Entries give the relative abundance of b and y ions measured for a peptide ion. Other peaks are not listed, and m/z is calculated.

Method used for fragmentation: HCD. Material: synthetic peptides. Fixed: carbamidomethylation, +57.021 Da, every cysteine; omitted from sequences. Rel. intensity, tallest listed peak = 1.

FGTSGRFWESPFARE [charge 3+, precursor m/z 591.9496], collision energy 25
- 148.060;0.02 (y1)
- 205.097;0.40 (b2)
- 304.162;0.01 (y2)
- 306.145;0.11 (b3)
- 310.164;0.56 (y5^2)
- 353.680;0.22 (y6^2)
- 375.199;0.04 (y3)
- 393.177;0.01 (b4)
- 470.227;0.04 (b8^2)
- 511.241;0.01 (y8^2)
- 522.267;0.14 (y4)
- 534.749;0.13 (b9^2)
- 578.265;0.14 (b10^2)
- 606.299;0.02 (b6)
- 619.320;0.62 (y5)
- 626.791;0.01 (b11^2)
- 662.825;0.02 (y10^2)
- 691.336;0.30 (y11^2)
- 706.352;0.35 (y6)
- 734.852;0.57 (y12^2)
- 735.844;0.06 (b13^2)
- 753.368;0.02 (b7)
- 785.376;0.81 (y13^2)
- 813.887;1.00 (y14^2)
- 835.394;0.11 (y7)
- 939.447;0.04 (b8)
- 1068.490;0.07 (b9)
- 1155.522;0.06 (b10)

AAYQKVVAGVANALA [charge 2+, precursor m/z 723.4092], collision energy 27
- 143.081;0.01 (b2)
- 203.139;0.10 (y2)
- 274.176;0.02 (y3)
- 306.145;0.03 (b3)
- 388.219;0.01 (y4)
- 434.203;0.05 (b4)
- 444.751;0.03 (b9^2)
- 459.256;0.04 (y5)
- 494.285;0.17 (b10^2)
- 529.803;0.18 (b11^2)
- 562.298;0.02 (b5)
- 586.825;0.30 (b12^2)
- 615.346;0.03 (y7)
- 622.343;1.00 (b13^2)
- 661.367;0.08 (b6)
- 678.885;0.01 (b14^2)
- 686.383;0.04 (y8)
- 760.435;0.13 (b7)
- 831.472;0.12 (b8)
- 888.494;0.08 (b9)
- 987.562;0.16 (b10)
- 1012.615;0.01 (y11)
- 1058.599;0.10 (b11)
- 1172.642;0.03 (b12)
- 1243.679;0.09 (b13)

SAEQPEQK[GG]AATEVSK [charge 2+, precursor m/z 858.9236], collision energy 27
- 147.113;0.04 (y1)
- 159.076;0.10 (b2)
- 234.145;0.15 (y2)
- 288.119;0.19 (b3)
- 333.213;0.08 (y3)
- 416.178;0.18 (b4)
- 462.256;0.06 (y4)
- 513.230;0.02 (b5)
- 538.291;0.01 (y9^2)
- 563.304;0.10 (y5)
- 602.812;0.01 (y10^2)
- 634.341;0.13 (y6)
- 651.338;0.89 (y11^2)
- 705.378;0.19 (y7)
- 715.368;0.09 (y12^2)
- 742.355;0.01 (b13^2)
- 770.332;0.03 (b7)
- 779.889;0.08 (y13^2)
- 815.408;0.03 (y14^2)
- 947.516;0.13 (y8)
- 1012.469;0.05 (b8)
- 1075.574;0.08 (y9)
- 1083.506;0.04 (b9)
- 1154.544;0.03 (b10)
- 1204.617;0.06 (y10)
- 1255.591;0.02 (b11)
- 1301.670;1.00 (y11)
- 1384.634;0.02 (b12)
- 1429.728;0.02 (y12)
- 1483.702;0.04 (b13)
- 1570.734;0.01 (b14)

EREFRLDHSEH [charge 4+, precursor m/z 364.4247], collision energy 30
- 156.077;0.71 (y1)
- 255.109;0.13 (y4^2)
- 285.119;0.08 (y2)
- 286.151;0.12 (b2)
- 312.622;0.03 (y5^2)
- 347.502;0.25 (y8^3)
- 359.685;0.16 (b5^2)
- 361.849;0.10 (b8^3)
- 369.164;0.03 (y6^2)
- 372.151;0.31 (y3)
- 390.516;0.02 (y9^3)
- 390.860;0.06 (b9^3)
- 415.194;0.18 (b3)
- 416.227;0.04 (b6^2)
- 433.874;0.03 (b10^3)
- 447.215;0.02 (y7^2)
- 473.741;1.00 (b7^2)
- 509.210;0.04 (y4)
- 542.270;0.06 (b8^2)
- 585.786;0.02 (b9^2)
- 624.237;0.02 (y5)